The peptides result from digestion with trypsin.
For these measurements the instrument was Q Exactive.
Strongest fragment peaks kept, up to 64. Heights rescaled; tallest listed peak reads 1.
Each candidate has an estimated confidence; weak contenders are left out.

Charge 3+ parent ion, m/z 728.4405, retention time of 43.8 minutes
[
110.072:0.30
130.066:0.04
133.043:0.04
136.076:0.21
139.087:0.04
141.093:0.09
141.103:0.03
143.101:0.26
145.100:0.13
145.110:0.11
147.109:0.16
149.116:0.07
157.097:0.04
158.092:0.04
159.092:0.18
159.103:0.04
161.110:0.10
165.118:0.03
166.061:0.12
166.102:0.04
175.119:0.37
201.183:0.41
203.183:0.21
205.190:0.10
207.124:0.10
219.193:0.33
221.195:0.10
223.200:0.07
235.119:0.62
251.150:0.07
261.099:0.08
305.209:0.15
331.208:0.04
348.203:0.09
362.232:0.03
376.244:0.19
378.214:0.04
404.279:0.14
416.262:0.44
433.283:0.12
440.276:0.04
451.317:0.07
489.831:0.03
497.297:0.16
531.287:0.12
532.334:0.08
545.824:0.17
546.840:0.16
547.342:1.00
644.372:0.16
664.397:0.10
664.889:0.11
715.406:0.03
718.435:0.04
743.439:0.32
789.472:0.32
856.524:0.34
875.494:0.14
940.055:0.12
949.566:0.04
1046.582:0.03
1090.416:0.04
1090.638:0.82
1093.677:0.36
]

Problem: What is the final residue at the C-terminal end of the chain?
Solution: The residue is arginine (R).

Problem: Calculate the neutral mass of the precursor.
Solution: From (m/z − 1.00728) × 3 we get 2182.300 Da.

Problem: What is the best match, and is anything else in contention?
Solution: (itraq8)-AGK(itraq8)LDPHLVLDQLR
Posterior probability: 0.99

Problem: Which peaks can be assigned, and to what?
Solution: 110.072 (imm H), 158.092 (y(1)-NH3), 175.119 (y(1)), 207.124 (int(PH-CO)), 235.119 (int(PH)), 251.150 (int(HL)), 348.203 (int(PHL)), 376.244 (b(1)), 416.262 (y(3)), 433.283 (b(3)^2), 489.831 (b(4)^2), 497.297 (y(8)^2), 531.287 (y(4)), 545.824 (y(9)^2), 547.342 (b(5)^2), 644.372 (y(5)), 664.397 (b(7)^2), 718.435 (int(GK(itraq8)LD)), 743.439 (y(6)), 856.524 (y(7)), 940.055 (b(12)-NH3^2), 1090.638 (y(9)), 1093.677 (b(5))

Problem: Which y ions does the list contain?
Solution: y1, y3, y4, y5, y6, y7, y8 and y9.